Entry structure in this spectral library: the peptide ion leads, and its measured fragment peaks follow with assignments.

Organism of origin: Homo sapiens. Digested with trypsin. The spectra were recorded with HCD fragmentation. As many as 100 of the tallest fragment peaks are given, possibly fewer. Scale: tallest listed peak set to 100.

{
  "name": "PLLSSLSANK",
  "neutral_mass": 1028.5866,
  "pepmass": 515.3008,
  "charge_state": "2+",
  "peaks": [[72.082, 22.9], [74.061, 7.9], [84.045, 10.4], [84.082, 31.3, "immonium K-NH3"], [86.097, 100.0, "immonium L/I"], [87.056, 6.0, "immonium N"], [88.040, 3.9], [101.072, 9.6], [102.056, 8.1], [110.072, 20.4], [112.088, 4.1], [115.087, 2.5], [120.081, 17.7], [127.087, 2.6], [128.071, 5.9], [129.066, 2.8], [129.103, 26.9, "y(1)-H2O"], [130.066, 3.6], [130.087, 15.2, "y(1)-NH3"], [136.076, 17.9], [141.103, 3.3], [143.118, 2.5], [147.113, 22.8, "y(1)"], [155.082, 3.8], [157.134, 6.4], [158.093, 2.4], [159.077, 2.4], [159.092, 4.0], [169.098, 2.8], [171.077, 1.9], [171.114, 2.4], [172.109, 1.9], [173.129, 35.6], [175.089, 4.5], [175.120, 15.9], [183.077, 2.3], [183.150, 46.9, "a(2)"], [185.129, 6.5], [185.166, 2.1], [187.145, 2.4], [197.129, 1.7], [199.108, 2.1], [199.181, 3.3], [200.104, 3.4], [201.124, 11.6], [211.145, 33.0, "b(2)"], [213.384, 2.4], [215.140, 2.5], [216.099, 2.1], [223.157, 10.0], [226.120, 3.1], [227.104, 2.7], [227.177, 1.8], [232.142, 2.1], [233.130, 4.3], [240.135, 2.9], [242.151, 1.8], [244.131, 2.3, "y(2)-NH3"], [244.167, 2.5], [246.182, 2.9], [249.161, 8.8], [251.124, 1.7], [251.151, 6.0], [260.198, 3.9], [261.123, 2.1], [261.157, 5.9, "y(2)"], [262.156, 1.7], [277.155, 4.5], [288.204, 13.0], [314.184, 3.4, "y(3)-H2O"], [317.220, 2.4], [324.230, 3.4, "b(3)"], [331.126, 1.9], [332.196, 3.3, "y(3)"], [386.180, 2.1], [399.211, 3.4], [406.209, 2.5], [410.204, 1.7], [419.227, 4.5, "y(4)"], [426.720, 2.6], [458.717, 4.9], [477.247, 5.3], [485.242, 2.6], [487.225, 4.7], [498.293, 3.8, "b(5)"], [507.262, 1.8], [531.304, 1.9], [532.316, 1.7, "y(5)"], [581.317, 2.0], [592.309, 2.2], [608.285, 6.2], [615.276, 8.2], [619.340, 2.5, "y(6)"], [645.317, 2.3], [656.316, 2.8], [706.375, 10.6, "y(7)"], [755.355, 11.0], [780.425, 5.4], [819.466, 15.7, "y(8)"], [932.541, 4.5, "y(9)"]]
}
Confidence in the match: almost certain

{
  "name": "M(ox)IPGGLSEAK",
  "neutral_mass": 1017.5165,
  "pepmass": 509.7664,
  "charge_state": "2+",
  "peaks": [[72.082, 29.9], [74.061, 7.4], [84.045, 10.6, "immonium E-H2O"], [84.082, 25.7, "immonium K-NH3"], [86.060, 1.6], [86.097, 51.6, "immonium L/I"], [87.056, 3.8], [87.080, 2.6], [88.040, 5.7], [101.072, 6.8], [101.108, 2.0, "immonium K"], [102.056, 10.4, "immonium E"], [104.053, 1.9, "immonium M"], [110.072, 14.6], [112.088, 5.3], [115.050, 1.6], [115.087, 2.5], [120.081, 19.1], [124.113, 4.0], [127.087, 2.1], [128.071, 3.6], [129.066, 2.6], [129.103, 25.7, "y(1)-H2O"], [130.033, 5.1], [130.067, 2.9], [130.087, 10.7, "y(1)-NH3"], [131.082, 2.2], [133.043, 2.4], [136.062, 3.1], [136.076, 10.1], [141.067, 2.7], [141.103, 7.7], [143.118, 6.9], [147.113, 23.5, "y(1)"], [148.043, 3.4], [152.058, 2.6], [152.107, 2.1], [155.081, 2.9], [157.133, 1.8], [158.093, 4.5], [159.077, 1.8], [169.099, 2.2], [169.134, 32.7], [171.113, 2.6], [173.092, 1.5], [173.129, 3.4], [175.120, 12.3], [183.112, 2.1], [185.166, 2.5], [186.088, 2.6], [186.125, 1.7], [187.108, 3.1], [197.129, 4.1, "b(2)-CH4SO"], [199.181, 5.4], [200.140, 2.3, "y(2)-H2O"], [201.124, 5.3, "y(2)-NH3"], [204.135, 4.2], [212.103, 4.3, "int PGG"], [215.140, 2.9], [218.151, 6.2, "y(2)"], [223.108, 4.0], [226.120, 1.9], [233.133, 100.0, "a(2)"], [242.188, 1.7], [244.167, 3.1], [249.098, 1.9], [251.104, 10.3], [258.146, 1.9, "int GLS"], [260.198, 10.1], [261.128, 8.8, "b(2)"], [261.158, 2.1], [262.141, 2.0], [267.109, 2.6], [272.173, 7.5], [274.105, 1.6], [288.204, 2.6], [297.193, 4.0], [325.189, 4.3, "int IPGG"], [329.187, 1.5, "y(3)-H2O"], [367.200, 3.3], [374.244, 1.9], [379.707, 16.5, "y(8) 2+"], [410.172, 1.9], [412.225, 1.8], [430.177, 2.2], [434.228, 4.0, "y(4)"], [446.224, 2.2], [460.252, 5.1], [473.315, 1.7], [477.779, 1.9], [523.254, 2.6], [541.256, 3.9], [575.318, 2.1], [594.302, 1.5], [604.335, 2.5, "y(6)"], [612.303, 3.8], [630.316, 1.9], [661.355, 6.4, "y(7)"], [740.398, 2.8, "y(8)-H2O"], [758.407, 37.8, "y(8)"]]
}
Confidence in the match: almost certain

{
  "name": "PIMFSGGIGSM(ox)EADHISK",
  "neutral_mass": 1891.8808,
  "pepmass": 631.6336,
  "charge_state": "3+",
  "peaks": [[136.076, 11.5], [143.118, 7.5, "int GI-CO"], [147.113, 25.8, "y(1)"], [157.097, 7.7], [158.093, 5.5], [169.134, 5.4], [171.113, 4.0, "int GI"], [173.129, 6.8, "int IS-CO"], [175.119, 21.4], [183.150, 100.0, "a(2)"], [185.092, 8.2], [187.144, 6.9], [198.989, 8.5], [199.181, 5.8], [201.124, 11.3, "int IS"], [202.083, 5.6, "int SGG"], [204.134, 4.1], [206.101, 5.1], [207.114, 4.4, "int FS-CO"], [211.145, 53.0, "b(2)"], [215.139, 4.9], [216.099, 8.5], [216.134, 5.6, "y(2)-H2O"], [217.137, 6.9, "int IM-CO"], [223.156, 5.3, "int HI-CO"], [229.118, 8.6], [234.146, 26.8, "y(2)"], [235.108, 3.9, "int FS"], [245.132, 4.6, "int IM"], [251.122, 21.8, "int MF-CO"], [251.151, 7.9, "int HI"], [260.197, 14.2], [279.117, 7.6, "int MF"], [281.125, 5.9], [287.173, 6.7], [288.204, 4.9], [299.136, 8.0], [315.166, 5.2, "int SGGI"], [324.131, 4.0, "int ADH"], [342.184, 16.0, "b(3)"], [347.230, 10.4, "y(3)"], [349.151, 4.7, "int FSGG"], [370.173, 5.5], [375.235, 6.7], [387.202, 4.1], [434.246, 4.9], [441.719, 4.7, "y(8)-CH4SO 2+"], [461.264, 4.1], [462.236, 5.3], [473.718, 5.1, "y(8) 2+"], [480.192, 4.0], [484.291, 19.9, "y(4)"], [500.279, 3.7], [504.279, 7.6], [517.232, 4.2, "y(9) 2+"], [536.745, 4.7, "y(10)-H2O 2+"], [545.747, 7.6, "y(10) 2+"], [546.240, 4.6], [548.256, 3.9], [565.290, 5.6], [566.270, 6.1], [580.247, 3.6], [599.320, 11.9, "y(5)"], [614.321, 5.7], [617.368, 9.5], [622.829, 4.0], [623.328, 4.8], [659.313, 5.8, "y(13) 2+"], [662.347, 4.0], [670.354, 17.6, "y(6)"], [671.349, 7.6], [672.316, 5.8, "b(7)-H2O"], [690.330, 13.9, "b(7)"], [702.824, 6.1, "y(14) 2+"], [715.447, 5.4], [764.436, 13.7], [776.359, 4.9, "y(15) 2+"], [781.385, 4.4, "y(7)-H2O"], [793.347, 5.3], [799.397, 18.9, "y(7)"], [800.415, 4.9], [827.505, 11.7], [842.394, 4.0], [857.340, 6.1], [882.438, 8.4, "y(8)-CH4SO"], [892.494, 11.6], [946.428, 9.1, "y(8)"], [947.447, 5.5], [963.529, 7.5], [969.472, 5.9, "y(9)-CH4SO"], [1008.473, 4.8], [1026.487, 20.8, "y(10)-CH4SO"], [1033.466, 7.0, "y(9)"], [1072.477, 5.2, "y(10)-H2O"], [1077.571, 9.5], [1090.486, 24.6, "y(10)"], [1164.605, 11.3], [1175.579, 3.8], [1340.659, 4.2], [1404.639, 4.2, "y(14)"]]
}
Confidence in the match: almost certain

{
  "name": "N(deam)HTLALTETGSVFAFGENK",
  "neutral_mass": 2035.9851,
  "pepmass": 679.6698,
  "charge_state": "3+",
  "peaks": [[143.118, 7.3], [147.113, 12.6, "y(1)"], [156.078, 5.6], [159.113, 5.5], [166.062, 8.7], [169.134, 5.1], [171.114, 4.1], [173.129, 5.7], [175.119, 17.5], [177.102, 5.7], [183.150, 16.8], [185.093, 4.1], [185.166, 4.6], [187.109, 4.4], [191.118, 7.0], [197.128, 6.1], [199.182, 5.4], [201.124, 8.6], [207.115, 4.1], [211.145, 14.0], [213.087, 8.2], [215.139, 6.1], [219.114, 7.7], [219.151, 5.4], [223.157, 4.0], [225.101, 5.7, "a(2)"], [226.120, 8.1], [228.099, 8.8], [230.117, 4.0], [231.099, 4.3], [234.124, 10.4], [242.151, 5.7], [244.131, 5.6, "y(2)-NH3"], [245.131, 5.1], [251.151, 58.4], [257.141, 16.6], [261.156, 17.2, "y(2)"], [276.167, 4.6], [277.166, 6.6], [282.182, 29.5], [285.135, 35.4], [301.188, 6.0], [301.910, 4.0], [322.188, 7.1], [334.142, 4.2, "int FGE"], [336.133, 4.1, "b(3)-H2O"], [354.144, 4.3, "b(3)"], [358.213, 7.1], [367.272, 11.7], [371.198, 5.3], [380.209, 6.8], [395.267, 12.6], [398.220, 100.0], [401.257, 7.6], [410.182, 7.7], [419.242, 3.8], [424.238, 6.1], [429.252, 14.8], [447.221, 20.5, "y(4)"], [448.233, 4.0], [449.221, 6.3, "b(4)-H2O"], [467.231, 5.6, "b(4)"], [469.257, 7.0], [482.745, 4.5, "b(9)-H2O 2+"], [504.331, 10.1], [511.257, 4.0, "b(10)-H2O 2+"], [514.337, 3.9], [520.254, 8.7, "b(10) 2+"], [532.326, 38.0], [538.257, 15.7, "b(5)"], [542.338, 5.5], [566.310, 21.0], [577.269, 4.1, "y(5)-NH3"], [594.289, 27.4, "y(5)"], [608.361, 5.9], [633.330, 9.0, "b(6)-H2O"], [634.380, 6.7], [651.407, 33.0], [661.389, 6.1], [665.328, 27.2, "y(6)"], [716.380, 3.9], [734.385, 12.2, "b(7)-H2O"], [743.439, 6.0], [746.408, 7.0], [752.399, 7.3, "b(7)"], [756.356, 3.9], [812.396, 47.2, "y(7)"], [814.422, 4.4], [847.454, 6.7], [856.442, 4.2], [857.397, 7.0], [863.430, 9.5, "b(8)-H2O"], [881.450, 8.0, "b(8)"], [911.466, 5.5, "y(8)"], [960.546, 5.0], [998.503, 6.4, "y(9)"], [1055.520, 10.4, "y(10)"], [1071.501, 3.9], [1108.532, 12.1, "b(11)-H2O"], [1149.629, 6.2]]
}
Confidence in the match: almost certain